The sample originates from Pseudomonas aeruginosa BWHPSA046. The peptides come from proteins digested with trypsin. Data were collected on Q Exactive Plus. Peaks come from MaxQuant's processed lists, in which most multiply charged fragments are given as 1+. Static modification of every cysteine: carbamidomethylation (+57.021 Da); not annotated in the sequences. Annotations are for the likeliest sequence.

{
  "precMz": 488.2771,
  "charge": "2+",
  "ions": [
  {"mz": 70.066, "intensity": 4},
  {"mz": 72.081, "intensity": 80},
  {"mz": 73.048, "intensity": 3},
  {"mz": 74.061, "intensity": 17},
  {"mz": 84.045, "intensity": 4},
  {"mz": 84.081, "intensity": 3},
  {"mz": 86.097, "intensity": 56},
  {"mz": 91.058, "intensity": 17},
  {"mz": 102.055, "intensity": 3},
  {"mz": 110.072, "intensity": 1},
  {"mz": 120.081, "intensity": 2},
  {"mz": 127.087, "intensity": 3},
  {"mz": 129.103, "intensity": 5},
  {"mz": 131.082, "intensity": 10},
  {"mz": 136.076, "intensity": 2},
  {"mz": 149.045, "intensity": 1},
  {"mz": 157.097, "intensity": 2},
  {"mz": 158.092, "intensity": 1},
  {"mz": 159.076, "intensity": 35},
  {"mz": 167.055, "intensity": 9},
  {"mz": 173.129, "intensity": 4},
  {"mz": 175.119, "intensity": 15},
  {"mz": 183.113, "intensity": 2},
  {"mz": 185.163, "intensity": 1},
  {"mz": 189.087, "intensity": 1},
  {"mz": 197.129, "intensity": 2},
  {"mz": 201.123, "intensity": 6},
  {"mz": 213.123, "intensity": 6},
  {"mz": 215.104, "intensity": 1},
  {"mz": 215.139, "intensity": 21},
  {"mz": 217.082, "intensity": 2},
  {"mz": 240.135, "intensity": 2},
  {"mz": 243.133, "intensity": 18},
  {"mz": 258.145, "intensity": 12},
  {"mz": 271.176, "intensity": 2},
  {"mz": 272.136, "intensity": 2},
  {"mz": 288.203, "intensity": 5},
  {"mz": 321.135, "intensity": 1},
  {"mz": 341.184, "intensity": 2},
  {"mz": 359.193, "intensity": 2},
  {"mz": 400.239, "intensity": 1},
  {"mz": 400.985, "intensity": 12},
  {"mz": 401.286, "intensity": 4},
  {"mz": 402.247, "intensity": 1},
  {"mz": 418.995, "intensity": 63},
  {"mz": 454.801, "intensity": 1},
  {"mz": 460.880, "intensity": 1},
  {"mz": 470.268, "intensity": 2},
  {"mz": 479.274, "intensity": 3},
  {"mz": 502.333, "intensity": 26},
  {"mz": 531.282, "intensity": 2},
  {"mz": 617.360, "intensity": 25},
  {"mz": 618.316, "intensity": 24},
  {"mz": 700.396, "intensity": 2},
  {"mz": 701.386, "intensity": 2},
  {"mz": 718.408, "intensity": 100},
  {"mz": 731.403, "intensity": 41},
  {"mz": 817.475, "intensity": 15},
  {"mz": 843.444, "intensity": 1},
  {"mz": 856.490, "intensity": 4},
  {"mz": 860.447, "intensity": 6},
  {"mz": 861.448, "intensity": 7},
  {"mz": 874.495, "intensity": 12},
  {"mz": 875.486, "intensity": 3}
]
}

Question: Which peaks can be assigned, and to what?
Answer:
m/z 175.119: y(1)
m/z 288.203: y(2)
m/z 401.286: y(3)
m/z 502.333: y(4)
m/z 617.360: y(5)
m/z 718.408: y(6)
m/z 817.475: y(7)
m/z 874.495: y(8)
m/z 159.076: b(2)
m/z 258.145: b(3)
m/z 359.193: b(4)
m/z 158.092: y(1)-NH3
m/z 271.176: y(2)-NH3
m/z 700.396: y(6)-H2O
m/z 701.386: y(6)-NH3
m/z 400.239: y(7)-H2O++
m/z 856.490: y(8)-H2O
m/z 240.135: b(3)-H2O
m/z 341.184: b(4)-H2O
m/z 74.061: a(1)
m/z 131.082: a(2)
m/z 479.274: precursor-H2O++
m/z 129.103: int. GV-CO
m/z 157.097: int. GV
m/z 173.129: int. VT-CO
m/z 183.113: int. VT-H2O
m/z 189.087: int. TD-CO
m/z 197.129: int. TI-H2O
m/z 201.123: int. VT
m/z 215.139: int. TI
m/z 217.082: int. TD
m/z 72.081: immonium V
m/z 86.097: immonium L/I

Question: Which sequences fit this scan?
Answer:
- TGVTDTILR - 99%